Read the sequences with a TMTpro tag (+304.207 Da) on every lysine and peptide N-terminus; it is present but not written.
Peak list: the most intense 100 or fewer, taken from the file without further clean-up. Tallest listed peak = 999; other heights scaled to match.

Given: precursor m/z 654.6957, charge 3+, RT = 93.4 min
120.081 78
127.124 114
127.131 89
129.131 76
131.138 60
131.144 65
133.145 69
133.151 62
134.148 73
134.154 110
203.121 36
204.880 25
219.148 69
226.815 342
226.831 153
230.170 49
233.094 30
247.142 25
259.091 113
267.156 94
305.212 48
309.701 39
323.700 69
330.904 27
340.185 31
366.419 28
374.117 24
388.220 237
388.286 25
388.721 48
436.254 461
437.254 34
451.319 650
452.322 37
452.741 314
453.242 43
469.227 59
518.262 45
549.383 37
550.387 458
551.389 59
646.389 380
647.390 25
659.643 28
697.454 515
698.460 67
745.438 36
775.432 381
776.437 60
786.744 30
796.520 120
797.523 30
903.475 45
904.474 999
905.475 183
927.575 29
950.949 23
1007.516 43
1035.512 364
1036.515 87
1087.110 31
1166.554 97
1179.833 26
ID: MPLEEMMVFVK
Certainty: high
Other contenders: none
PTMs: only the fixed ones
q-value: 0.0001
Species: Bdellovibrio bacteriovorus
Residues the ladder does not order: P2-L3
What each peak is: 904.474 = b5; 451.319 = y1; 697.454 = y3; 436.254 = b1; 550.387 = y2; 775.432 = b4; 646.389 = b3; 1035.512 = b6; 905.475 = b5 M+1; 796.520 = y4; 127.124 = reporter; 259.091 = internal EE; 134.154 = reporter; 1166.554 = b7; 127.131 = reporter; 1036.515 = b6 M+1; 120.081 = Imm-F; 129.131 = reporter; 134.148 = reporter; 219.148 = internal VF-CO; 133.145 = reporter; 698.460 = y3 M+1; 131.144 = reporter; 133.151 = reporter; 131.138 = reporter; 776.437 = b4 M+1; 551.389 = y2 M+1; 469.227 = internal PLEE; 305.212 = tag ion; 1007.516 = a6; 452.322 = y1 M+1; 437.254 = b1 M+1; 340.185 = internal PLE; 797.523 = y4 M+1; 247.142 = internal VF; 647.390 = b3 M+1

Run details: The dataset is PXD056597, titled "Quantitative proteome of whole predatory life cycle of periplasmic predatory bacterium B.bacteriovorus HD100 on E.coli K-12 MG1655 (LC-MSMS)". Derived from Bdellovibrio bacteriovorus HD100. Recorded for this sample: strain: HD100 and K-12 MG1655; material: cell pellet; genotype: wild type; medium: Ca/HEPES buffer. The protein sample was treated with trypsin for digestion. Spectra from Orbitrap Fusion Lumos.